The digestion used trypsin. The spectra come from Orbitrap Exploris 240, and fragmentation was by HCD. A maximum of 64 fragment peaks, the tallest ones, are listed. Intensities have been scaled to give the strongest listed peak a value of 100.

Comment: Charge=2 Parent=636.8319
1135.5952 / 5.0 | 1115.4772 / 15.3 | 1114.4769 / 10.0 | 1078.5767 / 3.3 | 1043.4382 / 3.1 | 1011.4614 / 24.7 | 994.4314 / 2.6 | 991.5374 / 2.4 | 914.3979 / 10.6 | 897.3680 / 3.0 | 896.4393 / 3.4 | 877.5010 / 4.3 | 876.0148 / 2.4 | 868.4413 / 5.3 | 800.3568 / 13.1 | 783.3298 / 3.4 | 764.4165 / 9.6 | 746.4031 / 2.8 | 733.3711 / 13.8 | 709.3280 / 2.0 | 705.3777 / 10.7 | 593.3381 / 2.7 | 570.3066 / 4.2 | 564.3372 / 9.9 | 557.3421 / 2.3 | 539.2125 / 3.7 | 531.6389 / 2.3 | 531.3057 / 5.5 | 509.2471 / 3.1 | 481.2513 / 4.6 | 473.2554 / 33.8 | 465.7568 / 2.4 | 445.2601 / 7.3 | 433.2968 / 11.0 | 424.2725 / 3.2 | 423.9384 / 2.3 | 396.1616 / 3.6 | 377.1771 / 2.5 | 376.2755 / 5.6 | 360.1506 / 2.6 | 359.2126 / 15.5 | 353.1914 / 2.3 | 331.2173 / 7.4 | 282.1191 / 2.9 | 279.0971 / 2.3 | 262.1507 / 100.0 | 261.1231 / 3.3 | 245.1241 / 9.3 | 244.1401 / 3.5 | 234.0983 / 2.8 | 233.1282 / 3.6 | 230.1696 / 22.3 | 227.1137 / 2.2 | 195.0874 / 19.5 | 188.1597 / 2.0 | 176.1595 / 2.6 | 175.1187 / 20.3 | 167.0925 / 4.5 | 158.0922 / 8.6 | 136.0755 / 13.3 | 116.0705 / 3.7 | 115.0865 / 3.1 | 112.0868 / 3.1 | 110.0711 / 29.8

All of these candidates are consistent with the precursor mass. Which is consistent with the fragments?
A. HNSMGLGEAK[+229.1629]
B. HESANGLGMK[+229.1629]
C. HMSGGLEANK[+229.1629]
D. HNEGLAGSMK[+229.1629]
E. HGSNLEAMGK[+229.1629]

(E)

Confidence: 0.99
Marked peaks:
110.0711 H immonium
167.0925 a2
195.0874 b2
230.1696 tag ion
282.1191 b3
376.2755 y1
396.1616 b4
433.2968 y2
481.2513 a5
509.2471 b5
564.3372 y3
709.3280 b7
746.4031 y5-H2O
764.4165 y5
877.5010 y6
991.5374 y7
1078.5767 y8
1135.5952 y9